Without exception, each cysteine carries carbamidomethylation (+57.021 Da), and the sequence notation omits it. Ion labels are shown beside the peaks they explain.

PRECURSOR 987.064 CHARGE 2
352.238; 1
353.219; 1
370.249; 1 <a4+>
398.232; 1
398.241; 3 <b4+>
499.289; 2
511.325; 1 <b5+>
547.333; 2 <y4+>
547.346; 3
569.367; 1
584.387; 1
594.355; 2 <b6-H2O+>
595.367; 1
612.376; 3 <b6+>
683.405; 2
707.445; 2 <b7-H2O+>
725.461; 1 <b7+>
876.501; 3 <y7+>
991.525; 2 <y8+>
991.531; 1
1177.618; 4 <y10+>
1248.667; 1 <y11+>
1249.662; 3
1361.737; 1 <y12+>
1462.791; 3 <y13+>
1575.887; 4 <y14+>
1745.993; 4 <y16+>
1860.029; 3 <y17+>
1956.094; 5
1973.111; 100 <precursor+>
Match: INGLITLASVDTLDRFPK, probability 99%
Mods: none | Theoretical neutral mass: 1972.0993 Da | Share of listed intensity explained: 86% | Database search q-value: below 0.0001 | Neutral mass: 1972.113 Da | Residues whose order the peaks leave open: G3-L4, S9-V10, T12-D14, R15-K18

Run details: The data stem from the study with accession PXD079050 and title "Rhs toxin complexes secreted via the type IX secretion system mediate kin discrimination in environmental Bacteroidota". Taxonomy: Chryseobacterium nematophagum. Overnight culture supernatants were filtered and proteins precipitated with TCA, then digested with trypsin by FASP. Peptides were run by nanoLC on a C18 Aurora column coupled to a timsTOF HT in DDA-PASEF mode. Conditions of this sample: material: culture supernatant (secreted proteins); time: overnight culture; extract: TCA precipitation. Enzyme used for proteolysis: trypsin. MS used: timsTOF HT.